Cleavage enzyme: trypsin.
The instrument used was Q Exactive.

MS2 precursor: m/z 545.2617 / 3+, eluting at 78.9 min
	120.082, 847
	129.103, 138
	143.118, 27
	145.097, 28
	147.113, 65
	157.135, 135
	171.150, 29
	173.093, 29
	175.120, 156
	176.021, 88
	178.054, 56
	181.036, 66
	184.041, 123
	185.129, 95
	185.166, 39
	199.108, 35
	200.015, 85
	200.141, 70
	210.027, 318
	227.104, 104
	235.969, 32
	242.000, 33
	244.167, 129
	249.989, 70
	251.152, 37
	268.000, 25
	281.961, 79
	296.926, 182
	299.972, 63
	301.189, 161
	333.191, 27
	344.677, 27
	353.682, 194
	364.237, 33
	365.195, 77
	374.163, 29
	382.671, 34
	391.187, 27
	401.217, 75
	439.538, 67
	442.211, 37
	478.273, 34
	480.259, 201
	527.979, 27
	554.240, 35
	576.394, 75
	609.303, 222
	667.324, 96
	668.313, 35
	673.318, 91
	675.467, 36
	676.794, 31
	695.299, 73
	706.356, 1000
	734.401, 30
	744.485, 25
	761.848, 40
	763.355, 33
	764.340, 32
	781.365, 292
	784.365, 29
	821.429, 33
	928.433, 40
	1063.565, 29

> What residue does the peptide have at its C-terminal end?
Arginine, i.e. R.

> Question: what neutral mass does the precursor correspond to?
From (m/z − 1.00728) × 3 we get 1632.763 Da.

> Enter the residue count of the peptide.
Residue count: 14.

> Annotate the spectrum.
y1 +R (175.120); y3 +TG (333.191); y4 +F (480.259); y5 +E (609.303); y6 +P (706.356); y6²⁺ (353.682); b3 +NLH (365.195); b6 +STN (667.324); b7 +N (781.365); b7²⁺ (391.187); b8 +F (928.433); y6-H2O²⁺ (344.677); b7-H2O (763.355); b7-NH3 (764.340); b7-NH3²⁺ (382.671); a2 (200.141); int(PE-CO) (199.108); int(PE) (227.104); int(LH) (251.152); imm. F (120.082)

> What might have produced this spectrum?
NLHSTNNFPEFTGR 0.99

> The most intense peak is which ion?
The peak at m/z 706.356 is y6: the last 6 residues (PEFTGR), charge 1+.